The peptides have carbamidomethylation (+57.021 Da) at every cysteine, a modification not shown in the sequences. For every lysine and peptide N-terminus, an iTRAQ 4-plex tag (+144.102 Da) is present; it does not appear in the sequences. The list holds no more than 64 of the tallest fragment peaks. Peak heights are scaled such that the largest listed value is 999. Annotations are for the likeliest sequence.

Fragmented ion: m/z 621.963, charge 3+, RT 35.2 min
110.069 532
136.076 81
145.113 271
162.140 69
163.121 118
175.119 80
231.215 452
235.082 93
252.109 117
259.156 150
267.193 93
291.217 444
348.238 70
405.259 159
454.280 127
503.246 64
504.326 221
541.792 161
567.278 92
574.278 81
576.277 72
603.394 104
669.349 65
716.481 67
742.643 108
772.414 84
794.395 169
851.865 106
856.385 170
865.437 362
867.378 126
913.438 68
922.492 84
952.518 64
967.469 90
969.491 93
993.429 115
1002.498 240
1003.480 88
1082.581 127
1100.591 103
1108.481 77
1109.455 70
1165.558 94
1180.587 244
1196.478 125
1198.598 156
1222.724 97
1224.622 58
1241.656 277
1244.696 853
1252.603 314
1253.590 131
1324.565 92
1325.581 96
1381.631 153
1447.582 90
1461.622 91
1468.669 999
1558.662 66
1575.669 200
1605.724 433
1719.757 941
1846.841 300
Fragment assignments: none made
Potential peptides: no confident match
Measured neutral mass: 1862.867 Da

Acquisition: Taxon: Neisseria gonorrhoeae. Sample conditions: material: cells; medium: GC agar; time: 20 h growth; extract: whole-cell lysate, tryptic peptides; itraq channels: reference strain ATCC 49226 (114) and three cephalosporin-resistant clinical isolates (115, 116, 117). enzyme=trypsin. MS used: Q Exactive.